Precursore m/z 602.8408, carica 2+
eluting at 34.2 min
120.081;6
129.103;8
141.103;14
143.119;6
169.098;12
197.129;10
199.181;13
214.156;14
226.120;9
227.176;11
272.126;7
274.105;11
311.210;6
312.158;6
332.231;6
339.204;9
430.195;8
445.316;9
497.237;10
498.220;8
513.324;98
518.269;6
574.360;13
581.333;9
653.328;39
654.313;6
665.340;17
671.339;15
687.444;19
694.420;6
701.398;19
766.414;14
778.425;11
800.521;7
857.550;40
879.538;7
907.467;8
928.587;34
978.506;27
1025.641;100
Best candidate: LLAELFQSAGR
Reliability: 90%
PTMs: none; Monoisotopic mass: 1203.6612 Da; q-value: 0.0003; Protein: Phosphate regulon transcriptional regulatory protein PhoB (C3Y92_19090, A0A4P6HSV1); Neutral mass: 1203.667 Da; Residues whose order the peaks leave open: Q7-R11
Annotated peaks: 518.269 is y5, 665.340 is y6, 778.425 is y7, 907.467 is y8, 978.506 is y9, 227.176 is b2, 199.181 is a2, 120.081 is immonium F
Looks chimeric with: QLSADVGIPAGLIELGKK (3+), giving 332.231 is y3, 445.316 is y4, 574.360 is y5, 671.339 is b7, 687.444 is y6, 857.550 is y8, 928.587 is y9, 1025.641 is y10

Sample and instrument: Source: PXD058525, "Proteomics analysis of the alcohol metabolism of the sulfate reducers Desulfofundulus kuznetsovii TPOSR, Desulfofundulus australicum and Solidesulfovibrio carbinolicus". Experimental condition: material: cells; genotype: wild type; treatment: electron donor: methanol; dose: 20 mM; medium: sulfate basal medium with cobalt and vitamin B12; time: mid-exponential phase. The enzyme used for digestion was trypsin. Spectra from Orbitrap Exploris 480, fragmentation method HCD.